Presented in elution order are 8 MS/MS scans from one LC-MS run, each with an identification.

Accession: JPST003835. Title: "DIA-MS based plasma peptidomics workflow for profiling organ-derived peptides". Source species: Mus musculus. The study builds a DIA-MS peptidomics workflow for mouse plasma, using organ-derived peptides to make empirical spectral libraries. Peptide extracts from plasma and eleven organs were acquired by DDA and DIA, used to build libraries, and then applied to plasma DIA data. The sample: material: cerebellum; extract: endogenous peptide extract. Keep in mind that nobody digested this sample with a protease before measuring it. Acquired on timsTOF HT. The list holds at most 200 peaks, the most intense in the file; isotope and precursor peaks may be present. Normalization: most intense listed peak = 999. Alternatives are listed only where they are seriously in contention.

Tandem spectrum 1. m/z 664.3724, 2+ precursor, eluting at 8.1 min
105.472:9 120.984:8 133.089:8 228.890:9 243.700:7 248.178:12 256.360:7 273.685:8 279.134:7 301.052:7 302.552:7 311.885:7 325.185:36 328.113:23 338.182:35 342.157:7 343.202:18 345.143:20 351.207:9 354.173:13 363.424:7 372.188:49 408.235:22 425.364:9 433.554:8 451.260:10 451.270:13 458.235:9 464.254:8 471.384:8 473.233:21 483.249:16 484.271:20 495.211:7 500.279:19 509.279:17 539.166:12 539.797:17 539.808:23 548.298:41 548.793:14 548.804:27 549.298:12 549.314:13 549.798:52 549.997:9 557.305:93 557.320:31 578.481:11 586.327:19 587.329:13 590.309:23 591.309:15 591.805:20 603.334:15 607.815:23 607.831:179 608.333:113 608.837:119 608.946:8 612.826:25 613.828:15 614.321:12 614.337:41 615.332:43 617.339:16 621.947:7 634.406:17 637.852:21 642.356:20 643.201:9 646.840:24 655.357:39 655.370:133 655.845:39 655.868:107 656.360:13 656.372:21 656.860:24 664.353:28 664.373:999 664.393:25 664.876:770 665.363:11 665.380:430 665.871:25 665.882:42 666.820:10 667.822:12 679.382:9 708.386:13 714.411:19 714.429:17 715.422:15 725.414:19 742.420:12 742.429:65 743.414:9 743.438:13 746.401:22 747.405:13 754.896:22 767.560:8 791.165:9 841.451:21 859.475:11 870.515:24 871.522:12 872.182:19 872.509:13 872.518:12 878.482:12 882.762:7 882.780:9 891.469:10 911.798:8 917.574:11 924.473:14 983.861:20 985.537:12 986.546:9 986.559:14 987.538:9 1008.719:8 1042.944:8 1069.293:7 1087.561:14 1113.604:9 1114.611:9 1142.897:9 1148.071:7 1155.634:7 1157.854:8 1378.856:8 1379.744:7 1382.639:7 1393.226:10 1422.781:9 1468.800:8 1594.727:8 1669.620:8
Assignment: LTQDKKYLYR
Confidence in the match: 99%
Could also be: none close
Chemical formula: C61H98N16O17
Monoisotopic mass: 1326.7296 Da
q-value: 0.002
Explained peaks:
b3-H2O+: 325.185
y2+: 338.182
b3+: 343.202
TQD internal: 345.143
QDK internal: 372.188
y3+: 451.270
TQDK internal: 473.233
y7-H2O++: 484.271
y8-H2O++: 548.298
y8-H2O++ isotope: 548.804
y8++: 557.305
b5+: 586.327
b5+ isotope: 587.329
y9++: 607.831
y9++ isotope: 608.333
y9++ 2nd isotope: 608.837
y4+: 614.337
precursor-H2O++: 655.370
precursor-H2O++ isotope: 655.868
precursor-H2O++ 2nd isotope: 656.372
precursor++: 664.373
precursor++ isotope: 664.876
precursor++ 2nd isotope: 665.380
precursor++ 3rd isotope: 665.882
b6+: 714.411
y5+: 742.429
y5+ isotope: 743.438
b7-H2O+: 859.475
y6+: 870.515
y6+ isotope: 871.522
y6+ 2nd isotope: 872.518
y7+: 985.537
y7+ isotope: 986.546
y8+: 1113.604
y8+ isotope: 1114.611

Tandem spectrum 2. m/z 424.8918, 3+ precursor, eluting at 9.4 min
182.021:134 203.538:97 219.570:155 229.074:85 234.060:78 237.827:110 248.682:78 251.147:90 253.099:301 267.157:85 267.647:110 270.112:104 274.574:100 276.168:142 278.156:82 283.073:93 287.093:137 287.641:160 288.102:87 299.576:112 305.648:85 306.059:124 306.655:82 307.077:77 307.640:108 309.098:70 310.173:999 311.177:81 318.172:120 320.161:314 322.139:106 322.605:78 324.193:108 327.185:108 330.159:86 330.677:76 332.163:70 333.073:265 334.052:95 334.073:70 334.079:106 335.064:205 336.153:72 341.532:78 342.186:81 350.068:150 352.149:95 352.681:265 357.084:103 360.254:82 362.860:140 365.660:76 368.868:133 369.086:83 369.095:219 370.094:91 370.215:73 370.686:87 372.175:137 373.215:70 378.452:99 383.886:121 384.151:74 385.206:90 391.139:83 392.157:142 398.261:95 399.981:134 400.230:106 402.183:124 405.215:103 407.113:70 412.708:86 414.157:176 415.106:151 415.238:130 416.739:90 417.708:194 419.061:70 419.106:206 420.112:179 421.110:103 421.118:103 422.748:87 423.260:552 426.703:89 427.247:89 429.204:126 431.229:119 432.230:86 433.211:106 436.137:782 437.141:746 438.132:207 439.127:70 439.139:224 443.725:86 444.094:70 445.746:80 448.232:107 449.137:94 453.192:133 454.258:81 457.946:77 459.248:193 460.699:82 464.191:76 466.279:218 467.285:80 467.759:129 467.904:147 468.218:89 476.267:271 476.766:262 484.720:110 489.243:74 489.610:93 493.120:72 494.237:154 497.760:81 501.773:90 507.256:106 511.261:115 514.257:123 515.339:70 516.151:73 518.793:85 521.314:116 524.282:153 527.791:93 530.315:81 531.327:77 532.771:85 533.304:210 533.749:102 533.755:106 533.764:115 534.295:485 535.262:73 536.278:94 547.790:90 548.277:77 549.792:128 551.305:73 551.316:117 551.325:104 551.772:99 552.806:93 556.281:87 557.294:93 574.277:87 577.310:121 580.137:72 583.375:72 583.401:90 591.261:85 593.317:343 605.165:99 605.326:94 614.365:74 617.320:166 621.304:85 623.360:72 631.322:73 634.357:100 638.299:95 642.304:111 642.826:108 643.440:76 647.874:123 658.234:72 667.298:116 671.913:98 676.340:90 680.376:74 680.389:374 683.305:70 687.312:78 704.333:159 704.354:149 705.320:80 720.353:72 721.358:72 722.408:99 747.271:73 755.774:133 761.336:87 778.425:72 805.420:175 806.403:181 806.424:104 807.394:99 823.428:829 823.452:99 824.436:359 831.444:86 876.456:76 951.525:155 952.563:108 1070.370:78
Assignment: SSFKGNTQIYK
Confidence in the match: 99%
Could also be: none close
Chemical formula: C57H89N15O18
Monoisotopic mass: 1271.6510 Da
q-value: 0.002
Explained peaks:
y4-NH3++: 267.647
y4++: 276.168
y2+: 310.173
y2+ isotope: 311.177
y5-NH3++: 318.172
b3+: 322.139
QIY internal: 405.215
y3+: 423.260
b4-NH3+: 433.211
y8-NH3++: 467.759
y8++: 476.267
y8++ isotope: 476.766
b5-H2O+: 489.243
b5+: 507.256
y4-H2O+: 533.304
y4-NH3+: 534.295
y9++: 549.792
y4+: 551.316
y10++: 593.317
b6+: 621.304
y5-H2O+: 634.357
b7-H2O+: 704.333
b7-NH3+: 705.320
y7-H2O+: 805.420
y7-NH3+: 806.403
y7-H2O+ isotope: 806.424
y7+: 823.428
y7+ isotope: 824.436
y8+: 951.525

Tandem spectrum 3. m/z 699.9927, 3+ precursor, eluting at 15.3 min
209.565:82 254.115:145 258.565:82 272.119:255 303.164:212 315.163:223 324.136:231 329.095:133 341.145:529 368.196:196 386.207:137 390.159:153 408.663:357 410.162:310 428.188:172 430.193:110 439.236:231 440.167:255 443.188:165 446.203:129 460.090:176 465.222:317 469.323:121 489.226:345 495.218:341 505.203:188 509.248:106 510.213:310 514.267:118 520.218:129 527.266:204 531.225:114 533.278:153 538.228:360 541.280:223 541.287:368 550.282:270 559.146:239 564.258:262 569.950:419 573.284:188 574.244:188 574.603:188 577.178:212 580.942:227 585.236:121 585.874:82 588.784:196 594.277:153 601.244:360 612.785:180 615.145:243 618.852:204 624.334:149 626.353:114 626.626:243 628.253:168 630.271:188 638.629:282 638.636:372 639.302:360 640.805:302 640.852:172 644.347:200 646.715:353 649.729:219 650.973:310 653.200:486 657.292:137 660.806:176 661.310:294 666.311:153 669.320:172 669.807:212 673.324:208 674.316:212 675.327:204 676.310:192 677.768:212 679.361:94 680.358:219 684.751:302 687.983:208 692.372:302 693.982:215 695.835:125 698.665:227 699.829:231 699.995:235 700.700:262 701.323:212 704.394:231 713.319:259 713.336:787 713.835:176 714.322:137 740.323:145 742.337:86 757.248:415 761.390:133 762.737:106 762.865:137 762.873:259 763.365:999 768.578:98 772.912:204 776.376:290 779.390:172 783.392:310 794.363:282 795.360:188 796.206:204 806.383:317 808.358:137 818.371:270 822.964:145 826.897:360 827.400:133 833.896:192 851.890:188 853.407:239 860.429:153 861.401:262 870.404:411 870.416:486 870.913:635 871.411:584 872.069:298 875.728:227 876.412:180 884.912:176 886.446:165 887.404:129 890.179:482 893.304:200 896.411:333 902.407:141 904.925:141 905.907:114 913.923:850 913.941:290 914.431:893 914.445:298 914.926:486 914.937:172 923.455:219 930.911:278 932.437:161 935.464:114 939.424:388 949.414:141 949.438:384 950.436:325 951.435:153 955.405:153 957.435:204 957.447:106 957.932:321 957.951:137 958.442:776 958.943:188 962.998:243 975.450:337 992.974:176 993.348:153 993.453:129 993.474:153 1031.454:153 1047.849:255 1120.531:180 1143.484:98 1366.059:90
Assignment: [Acetyl]-AASSSQVSEMKGVEDSSKTQ
Confidence in the match: 99%
Could also be: none close
Chemical formula: C83H140N24O37S
Monoisotopic mass: 2096.9532 Da
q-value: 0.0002
Explained peaks:
b3-H2O+: 254.115
b3+: 272.119
SSK internal: 303.164
b4-H2O+: 341.145
SSSQ internal: 390.159
y5+: 550.282
b6+: 574.244
b12-H2O++: 594.277
y18+++: 638.629
y12-H2O++: 660.806
y12-NH3++: 661.310
y12++: 669.807
b7+: 673.324
precursor-H2O+++: 693.982
precursor+++: 699.995
y13++: 713.336
y13++ isotope: 713.835
b8-H2O+: 742.337
y14++: 762.873
y7+: 794.363
y7+ isotope: 795.360
b16++: 818.371
y15++: 826.897
y15++ isotope: 827.400
y16-H2O++: 861.401
y16++: 870.404
y16++ isotope: 870.913
y16++ 2nd isotope: 871.411
y8-NH3+: 876.412
y17-H2O++: 904.925
y17++: 913.923
y17++ isotope: 914.431
y17++ 2nd isotope: 914.926
y17++ 2nd isotope: 914.937
y9-H2O+: 932.437
y18++: 957.435
y18++ isotope: 957.932
y19++: 992.974
y19++ isotope: 993.474

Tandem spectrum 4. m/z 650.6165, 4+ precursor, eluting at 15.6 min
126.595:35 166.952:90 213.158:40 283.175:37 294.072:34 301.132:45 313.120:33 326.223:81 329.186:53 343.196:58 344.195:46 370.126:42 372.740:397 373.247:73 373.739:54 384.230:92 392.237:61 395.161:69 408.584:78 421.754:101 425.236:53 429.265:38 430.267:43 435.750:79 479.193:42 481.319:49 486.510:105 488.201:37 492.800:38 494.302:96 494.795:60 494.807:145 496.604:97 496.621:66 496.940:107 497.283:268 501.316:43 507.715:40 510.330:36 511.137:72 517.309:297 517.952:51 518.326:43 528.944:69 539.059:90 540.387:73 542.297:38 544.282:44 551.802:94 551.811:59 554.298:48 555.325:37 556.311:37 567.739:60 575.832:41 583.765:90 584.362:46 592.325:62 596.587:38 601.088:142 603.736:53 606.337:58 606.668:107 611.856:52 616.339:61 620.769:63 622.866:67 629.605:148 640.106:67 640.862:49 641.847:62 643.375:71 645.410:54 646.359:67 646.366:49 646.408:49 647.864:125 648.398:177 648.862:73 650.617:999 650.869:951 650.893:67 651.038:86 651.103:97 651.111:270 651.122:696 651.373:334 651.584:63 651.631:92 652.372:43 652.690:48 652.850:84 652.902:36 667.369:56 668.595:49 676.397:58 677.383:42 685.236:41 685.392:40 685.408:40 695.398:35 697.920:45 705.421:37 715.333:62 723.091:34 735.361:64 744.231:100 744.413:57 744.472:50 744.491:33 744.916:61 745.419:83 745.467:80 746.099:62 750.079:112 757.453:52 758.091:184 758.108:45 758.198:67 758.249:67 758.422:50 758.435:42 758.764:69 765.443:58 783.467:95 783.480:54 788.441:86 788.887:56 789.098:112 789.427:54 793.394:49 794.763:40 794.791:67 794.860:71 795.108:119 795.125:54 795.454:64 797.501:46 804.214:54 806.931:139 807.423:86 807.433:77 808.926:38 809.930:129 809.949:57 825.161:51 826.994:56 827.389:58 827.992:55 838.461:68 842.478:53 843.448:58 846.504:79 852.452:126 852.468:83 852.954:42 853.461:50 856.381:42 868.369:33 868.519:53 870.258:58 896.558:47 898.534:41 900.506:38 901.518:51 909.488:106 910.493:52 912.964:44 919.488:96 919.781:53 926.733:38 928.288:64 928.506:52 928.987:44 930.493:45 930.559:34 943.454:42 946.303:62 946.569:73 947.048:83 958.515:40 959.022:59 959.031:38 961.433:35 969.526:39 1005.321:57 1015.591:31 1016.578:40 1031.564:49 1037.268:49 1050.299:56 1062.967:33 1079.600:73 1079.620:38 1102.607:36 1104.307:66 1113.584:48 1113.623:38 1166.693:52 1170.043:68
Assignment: SLQNKLVISEGKAEDKDVKGRALT
Confidence in the match: 90%
Could also be: none close
Chemical formula: C111H195N33O38
Monoisotopic mass: 2598.4341 Da
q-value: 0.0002
Explained peaks:
b3+: 329.186
KDV internal: 343.196
y7++: 372.740
b7++: 392.237
EDKD internal: 488.201
y9++: 494.302
y14+++: 496.604
y14+++ isotope: 496.940
y5+: 517.309
y10++: 551.811
b5-NH3+: 554.298
y17+++: 606.337
y17+++ isotope: 606.668
y11++: 616.339
b12-NH3++: 640.862
y6+: 645.410
precursor-NH3++++: 646.359
precursor++++: 650.617
precursor++++ isotope: 650.869
b6-NH3+: 667.369
b13-NH3++: 676.397
y14++: 744.413
y7+: 744.472
y14++ isotope: 744.916
y14++ 2nd isotope: 745.419
b7+: 783.467
b15++: 806.931
b15++ isotope: 807.433
y15++: 808.926
y8-NH3+: 842.478
y16-H2O++: 843.448
y16++: 852.452
y16++ isotope: 852.954
y16++ 2nd isotope: 853.461
b8+: 896.558
b17-H2O++: 919.488
b17++: 928.506
y18++: 958.515
y18++ isotope: 959.022
b18-NH3++: 969.526
y10+: 1102.607

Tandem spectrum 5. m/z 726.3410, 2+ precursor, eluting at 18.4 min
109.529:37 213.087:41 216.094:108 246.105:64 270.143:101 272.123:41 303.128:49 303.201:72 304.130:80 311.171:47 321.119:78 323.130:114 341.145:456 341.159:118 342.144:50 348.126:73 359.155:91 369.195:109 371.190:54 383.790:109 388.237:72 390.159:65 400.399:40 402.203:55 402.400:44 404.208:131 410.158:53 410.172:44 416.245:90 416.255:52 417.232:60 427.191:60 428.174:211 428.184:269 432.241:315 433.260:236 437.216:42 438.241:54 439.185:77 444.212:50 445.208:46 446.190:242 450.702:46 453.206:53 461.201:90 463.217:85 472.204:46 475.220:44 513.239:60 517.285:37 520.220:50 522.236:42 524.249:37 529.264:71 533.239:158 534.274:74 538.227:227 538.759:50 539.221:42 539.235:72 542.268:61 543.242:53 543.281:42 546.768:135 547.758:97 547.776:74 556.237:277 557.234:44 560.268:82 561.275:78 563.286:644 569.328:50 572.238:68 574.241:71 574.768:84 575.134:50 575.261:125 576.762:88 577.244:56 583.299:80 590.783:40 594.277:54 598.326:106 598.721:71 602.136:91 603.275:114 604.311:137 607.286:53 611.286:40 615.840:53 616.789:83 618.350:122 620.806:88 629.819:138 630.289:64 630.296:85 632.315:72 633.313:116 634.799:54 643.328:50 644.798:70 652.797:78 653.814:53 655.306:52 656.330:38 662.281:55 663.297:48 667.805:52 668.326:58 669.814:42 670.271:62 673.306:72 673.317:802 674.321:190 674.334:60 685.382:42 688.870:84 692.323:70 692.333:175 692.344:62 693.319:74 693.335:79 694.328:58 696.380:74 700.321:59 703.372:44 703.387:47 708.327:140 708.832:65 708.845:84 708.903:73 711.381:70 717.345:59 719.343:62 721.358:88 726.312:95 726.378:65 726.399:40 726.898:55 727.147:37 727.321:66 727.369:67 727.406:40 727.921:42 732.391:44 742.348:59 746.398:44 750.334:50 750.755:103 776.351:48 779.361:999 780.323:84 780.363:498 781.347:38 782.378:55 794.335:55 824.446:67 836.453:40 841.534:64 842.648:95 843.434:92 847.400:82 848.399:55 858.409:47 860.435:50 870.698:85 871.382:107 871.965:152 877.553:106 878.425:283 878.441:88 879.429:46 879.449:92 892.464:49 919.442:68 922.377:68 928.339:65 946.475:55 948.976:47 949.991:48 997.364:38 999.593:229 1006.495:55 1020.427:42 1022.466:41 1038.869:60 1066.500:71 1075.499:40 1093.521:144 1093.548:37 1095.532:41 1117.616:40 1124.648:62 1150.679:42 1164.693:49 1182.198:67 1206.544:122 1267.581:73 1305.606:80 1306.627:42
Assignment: [Acetyl]-AASSSQVSEMKGVE
Confidence in the match: 99%
Could also be: none close
Chemical formula: C58H98N16O25S
Monoisotopic mass: 1450.6610 Da
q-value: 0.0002
Explained peaks:
b3+: 272.123
SSQ internal: 303.128
b4-H2O+: 341.145
b4+: 359.155
SSSQ internal: 390.159
b5-H2O+: 428.174
y4+: 432.241
QVSE internal: 444.212
b5+: 446.190
y10-NH3++: 538.759
b6-H2O+: 556.237
y5+: 563.286
b6+: 574.241
b11++: 574.768
y11++: 590.783
b12-H2O++: 594.277
b12++: 603.275
b7-H2O+: 655.306
y13++: 669.814
b7+: 673.317
b7+ isotope: 674.321
y6+: 692.333
y6+ isotope: 693.335
precursor-H2O++: 717.345
b8-H2O+: 742.348
y7+: 779.361
y7+ isotope: 780.363
y8-H2O+: 860.435
b9-H2O+: 871.382
y8+: 878.425
y8+ isotope: 879.429
y9+: 1006.495
b10+: 1020.427
y10-H2O+: 1075.499
y10+: 1093.521
y12+: 1267.581

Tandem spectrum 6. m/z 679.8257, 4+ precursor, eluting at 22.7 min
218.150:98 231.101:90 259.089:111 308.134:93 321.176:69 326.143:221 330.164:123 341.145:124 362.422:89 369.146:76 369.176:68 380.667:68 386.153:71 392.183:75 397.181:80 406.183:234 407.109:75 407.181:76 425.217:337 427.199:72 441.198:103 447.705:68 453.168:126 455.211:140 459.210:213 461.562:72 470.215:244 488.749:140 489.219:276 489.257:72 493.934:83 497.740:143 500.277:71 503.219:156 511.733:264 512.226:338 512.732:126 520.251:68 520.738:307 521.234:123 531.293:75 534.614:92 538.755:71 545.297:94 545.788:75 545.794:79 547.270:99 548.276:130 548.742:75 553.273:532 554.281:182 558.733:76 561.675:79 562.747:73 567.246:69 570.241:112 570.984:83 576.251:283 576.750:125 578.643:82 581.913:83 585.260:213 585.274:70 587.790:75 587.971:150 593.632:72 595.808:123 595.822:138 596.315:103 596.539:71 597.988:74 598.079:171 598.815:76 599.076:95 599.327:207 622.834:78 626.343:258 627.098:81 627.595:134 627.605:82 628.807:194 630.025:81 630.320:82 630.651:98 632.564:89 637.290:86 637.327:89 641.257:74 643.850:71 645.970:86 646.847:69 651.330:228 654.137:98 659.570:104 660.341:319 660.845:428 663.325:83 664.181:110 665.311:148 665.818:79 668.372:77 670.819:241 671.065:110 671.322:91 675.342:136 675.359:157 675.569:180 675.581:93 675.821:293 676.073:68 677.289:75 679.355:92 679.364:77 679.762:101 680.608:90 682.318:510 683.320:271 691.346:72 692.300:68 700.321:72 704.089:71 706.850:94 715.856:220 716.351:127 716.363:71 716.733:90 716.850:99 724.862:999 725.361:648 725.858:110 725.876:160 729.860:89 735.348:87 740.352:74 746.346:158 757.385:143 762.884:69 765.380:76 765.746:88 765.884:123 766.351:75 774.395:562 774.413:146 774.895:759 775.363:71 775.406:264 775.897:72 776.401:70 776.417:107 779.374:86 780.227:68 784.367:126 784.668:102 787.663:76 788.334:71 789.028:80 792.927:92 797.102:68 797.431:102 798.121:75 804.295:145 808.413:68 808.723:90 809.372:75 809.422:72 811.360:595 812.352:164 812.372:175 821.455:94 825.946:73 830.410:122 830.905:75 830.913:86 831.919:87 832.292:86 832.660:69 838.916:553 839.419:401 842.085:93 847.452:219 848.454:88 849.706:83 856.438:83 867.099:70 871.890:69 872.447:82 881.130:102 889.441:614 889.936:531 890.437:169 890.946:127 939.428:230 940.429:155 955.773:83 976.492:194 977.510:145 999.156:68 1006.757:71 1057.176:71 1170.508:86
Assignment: TSHVQEEQTEVEETIEATKAEEAK
Confidence in the match: 99%
Could also be: none close
Chemical formula: C112H182N30O48
Monoisotopic mass: 2715.2723 Da
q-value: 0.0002
Explained peaks:
y2+: 218.150
b3-H2O+: 308.134
b3+: 326.143
y3-NH3+: 330.164
b7-H2O++: 397.181
b7++: 406.183
b4+: 425.217
y4-NH3+: 459.210
b8++: 470.215
y9++: 488.749
b9-H2O++: 511.733
b9-NH3++: 512.226
b9-NH3++ isotope: 512.732
b9++: 520.738
b9++ isotope: 521.234
y10++: 545.297
y10++ isotope: 545.794
y5+: 547.270
b5+: 553.273
b5+ isotope: 554.281
b10-H2O++: 576.251
b10-H2O++ isotope: 576.750
b10++: 585.260
y11++: 595.822
y12-H2O++: 651.330
y12++: 660.341
y12++ isotope: 660.845
y6+: 675.359
precursor-NH3++++: 675.569
precursor-NH3++++ isotope: 675.821
precursor-NH3++++ 2nd isotope: 676.073
b6+: 682.318
b6+ isotope: 683.320
y13-H2O++: 715.856
y13-H2O++ isotope: 716.363
y13++: 724.862
y13++ isotope: 725.361
y13++ 2nd isotope: 725.858
y14-H2O++: 765.380
y14-NH3++: 765.884
y14++: 774.395
y14++ isotope: 774.895
b7+: 811.360
y15-NH3++: 830.410
y15-NH3++ isotope: 830.905
y15-NH3++ isotope: 830.913
y15++: 838.916
y15++ isotope: 839.419
y8+: 847.452
y8+ isotope: 848.454
y16++: 889.441
y16++ isotope: 889.936
y16++ 2nd isotope: 890.437
y16++ 3rd isotope: 890.946
b8+: 939.428
b8+ isotope: 940.429
y9+: 976.492

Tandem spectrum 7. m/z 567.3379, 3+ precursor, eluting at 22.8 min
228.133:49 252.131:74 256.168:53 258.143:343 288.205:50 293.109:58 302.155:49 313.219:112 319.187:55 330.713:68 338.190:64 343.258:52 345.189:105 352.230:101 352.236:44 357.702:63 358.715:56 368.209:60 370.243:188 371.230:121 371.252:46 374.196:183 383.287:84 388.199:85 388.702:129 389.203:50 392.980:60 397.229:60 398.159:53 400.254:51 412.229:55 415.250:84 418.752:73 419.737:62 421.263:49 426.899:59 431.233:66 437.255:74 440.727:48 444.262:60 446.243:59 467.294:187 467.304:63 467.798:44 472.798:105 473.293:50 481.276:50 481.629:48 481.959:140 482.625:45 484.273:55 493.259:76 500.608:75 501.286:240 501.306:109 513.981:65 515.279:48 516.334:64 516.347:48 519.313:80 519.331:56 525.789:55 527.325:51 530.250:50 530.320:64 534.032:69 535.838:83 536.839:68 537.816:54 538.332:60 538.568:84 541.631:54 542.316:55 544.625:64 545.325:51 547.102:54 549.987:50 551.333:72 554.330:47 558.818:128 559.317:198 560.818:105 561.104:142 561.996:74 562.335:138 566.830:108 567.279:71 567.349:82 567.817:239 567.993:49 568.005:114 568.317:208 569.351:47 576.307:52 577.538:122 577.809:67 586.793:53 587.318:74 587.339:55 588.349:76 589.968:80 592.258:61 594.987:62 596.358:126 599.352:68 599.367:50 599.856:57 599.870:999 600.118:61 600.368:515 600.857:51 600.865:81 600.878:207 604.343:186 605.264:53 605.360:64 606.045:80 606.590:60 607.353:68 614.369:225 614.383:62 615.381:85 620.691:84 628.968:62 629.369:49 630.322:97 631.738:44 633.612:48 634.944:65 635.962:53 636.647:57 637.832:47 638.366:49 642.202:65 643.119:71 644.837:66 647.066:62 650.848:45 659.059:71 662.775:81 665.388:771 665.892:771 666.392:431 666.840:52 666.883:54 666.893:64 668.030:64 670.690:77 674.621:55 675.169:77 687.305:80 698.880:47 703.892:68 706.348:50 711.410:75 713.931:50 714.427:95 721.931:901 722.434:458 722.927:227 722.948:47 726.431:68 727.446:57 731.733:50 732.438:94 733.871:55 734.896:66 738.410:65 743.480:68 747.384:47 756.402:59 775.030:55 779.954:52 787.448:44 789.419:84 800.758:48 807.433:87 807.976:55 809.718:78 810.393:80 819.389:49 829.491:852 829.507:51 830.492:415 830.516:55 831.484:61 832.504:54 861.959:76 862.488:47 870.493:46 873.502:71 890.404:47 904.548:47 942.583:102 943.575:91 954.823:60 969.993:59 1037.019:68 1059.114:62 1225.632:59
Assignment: SGILMGAKLPKQTSLR
Confidence in the match: 99%
Could also be: none close
Chemical formula: C74H134N22O21S
Monoisotopic mass: 1698.9815 Da
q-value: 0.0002
Explained peaks:
b3+: 258.143
y2+: 288.205
LMG internal: 302.155
GAKL internal: 370.243
b4+: 371.230
MGAK internal: 388.199
y7++: 415.250
y9-NH3++: 527.325
y9++: 535.838
y5-NH3+: 587.318
y11++: 599.870
y11++ isotope: 600.368
y11++ 2nd isotope: 600.865
y5+: 604.343
y12++: 665.388
y12++ isotope: 665.892
y12++ 2nd isotope: 666.392
y12++ 3rd isotope: 666.893
y6-H2O+: 714.427
y13++: 721.931
y13++ isotope: 722.434
y6+: 732.438
y7+: 829.491
y7+ isotope: 830.492
y8+: 942.583

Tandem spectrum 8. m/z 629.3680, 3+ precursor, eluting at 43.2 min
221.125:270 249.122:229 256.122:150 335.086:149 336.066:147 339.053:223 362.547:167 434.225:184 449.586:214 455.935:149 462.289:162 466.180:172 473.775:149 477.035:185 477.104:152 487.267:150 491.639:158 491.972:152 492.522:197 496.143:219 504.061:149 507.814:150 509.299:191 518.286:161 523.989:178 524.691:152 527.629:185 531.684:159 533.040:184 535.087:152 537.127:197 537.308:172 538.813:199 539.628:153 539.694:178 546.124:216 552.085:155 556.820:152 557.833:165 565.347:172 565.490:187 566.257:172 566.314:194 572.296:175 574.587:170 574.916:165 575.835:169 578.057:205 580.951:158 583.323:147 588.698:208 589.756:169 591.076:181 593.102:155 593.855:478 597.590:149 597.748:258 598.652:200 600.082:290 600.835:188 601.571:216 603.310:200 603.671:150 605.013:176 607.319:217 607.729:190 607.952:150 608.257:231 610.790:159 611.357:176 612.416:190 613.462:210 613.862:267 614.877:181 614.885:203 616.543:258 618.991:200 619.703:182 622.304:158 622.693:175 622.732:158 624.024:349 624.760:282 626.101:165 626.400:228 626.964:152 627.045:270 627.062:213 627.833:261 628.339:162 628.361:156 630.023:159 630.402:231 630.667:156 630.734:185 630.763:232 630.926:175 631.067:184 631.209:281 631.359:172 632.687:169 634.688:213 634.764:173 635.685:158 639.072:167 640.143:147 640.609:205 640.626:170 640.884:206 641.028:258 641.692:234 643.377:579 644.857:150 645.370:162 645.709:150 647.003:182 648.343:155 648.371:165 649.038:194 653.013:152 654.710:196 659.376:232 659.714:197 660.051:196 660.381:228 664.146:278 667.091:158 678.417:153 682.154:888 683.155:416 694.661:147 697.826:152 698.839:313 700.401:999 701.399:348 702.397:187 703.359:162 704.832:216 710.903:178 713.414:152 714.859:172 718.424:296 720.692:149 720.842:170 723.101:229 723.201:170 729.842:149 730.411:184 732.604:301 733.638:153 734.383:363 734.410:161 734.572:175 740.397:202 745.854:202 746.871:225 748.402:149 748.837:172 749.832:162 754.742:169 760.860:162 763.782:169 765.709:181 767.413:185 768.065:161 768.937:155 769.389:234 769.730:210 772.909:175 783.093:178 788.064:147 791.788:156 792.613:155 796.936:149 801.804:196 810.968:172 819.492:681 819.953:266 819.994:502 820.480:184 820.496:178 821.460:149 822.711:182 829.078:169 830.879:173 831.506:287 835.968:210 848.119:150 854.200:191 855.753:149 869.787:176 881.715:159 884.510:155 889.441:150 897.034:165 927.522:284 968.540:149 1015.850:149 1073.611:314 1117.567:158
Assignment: TFLSRLIQNLGPVKTQA
Confidence in the match: 90%
Could also be: none close
Chemical formula: C85H144N24O24
Monoisotopic mass: 1885.0785 Da
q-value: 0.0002
Explained peaks:
a2+: 221.125
b2+: 249.122
b9++: 537.308
y11-H2O++: 575.835
b10++: 593.855
y6+: 643.377
y7+: 700.401
y7+ isotope: 701.399
y7+ 2nd isotope: 702.397
y13-NH3++: 710.903
b6+: 718.424
y15-NH3++: 810.968
y15++: 819.492
y15++ isotope: 819.994
y15++ 2nd isotope: 820.496
b7+: 831.506
y16-NH3++: 884.510
y9+: 927.522
b9+: 1073.611